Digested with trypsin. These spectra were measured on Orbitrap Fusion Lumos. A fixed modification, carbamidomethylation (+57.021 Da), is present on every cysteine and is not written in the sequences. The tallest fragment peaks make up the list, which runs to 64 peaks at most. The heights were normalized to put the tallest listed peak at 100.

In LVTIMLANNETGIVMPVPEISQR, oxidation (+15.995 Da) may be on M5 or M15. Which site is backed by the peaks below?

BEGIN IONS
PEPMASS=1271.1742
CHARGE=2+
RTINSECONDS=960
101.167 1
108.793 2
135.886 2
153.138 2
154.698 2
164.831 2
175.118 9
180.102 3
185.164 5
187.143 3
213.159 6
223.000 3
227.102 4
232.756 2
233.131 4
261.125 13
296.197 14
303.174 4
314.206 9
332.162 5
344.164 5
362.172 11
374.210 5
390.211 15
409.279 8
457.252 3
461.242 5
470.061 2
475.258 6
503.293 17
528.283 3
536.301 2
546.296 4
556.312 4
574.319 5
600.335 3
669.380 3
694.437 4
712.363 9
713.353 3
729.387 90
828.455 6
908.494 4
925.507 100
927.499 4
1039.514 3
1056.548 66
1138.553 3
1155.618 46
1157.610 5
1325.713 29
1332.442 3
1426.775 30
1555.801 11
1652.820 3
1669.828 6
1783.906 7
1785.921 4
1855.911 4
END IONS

With the modification on M5 there is a fit to y9 at 1056.548, y10 at 1155.618 and y13 at 1426.775; with it on M15 there is not. The peptide is LVTIM(ox)LANNETGIVMPVPEISQR; the site is M5.

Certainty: 0.99
Assigned peaks: y1 = 175.118 | y2 = 303.174 | y3 = 390.211 | y4 = 503.293 | y6 = 729.387 | y7 = 828.455 | y8 = 925.507 | y9 = 1056.548 | y10 = 1155.618 | y12 = 1325.713 | y13 = 1426.775 | y14 = 1555.801 | y15 = 1669.828 | y16 = 1783.906 | b2 = 213.159 | b3 = 314.206 | b5 = 574.319 | y6-17 = 712.363 | y8-17 = 908.494 | y9-17 = 1039.514 | y15-17 = 1652.820 | b3-18 = 296.197 | b4-18 = 409.279 | b5-18 = 556.312 | a2 = 185.164 | internal PE = 227.102 | internal IM(ox)-28 = 233.131 | internal IM(ox) = 261.125 | internal M(ox)LA = 332.162 | internal TIM(ox)-18 = 344.164 | internal TIM(ox) = 362.172 | internal IM(ox)L = 374.210 | internal VTIM(ox) = 461.242 | internal TIM(ox)L = 475.258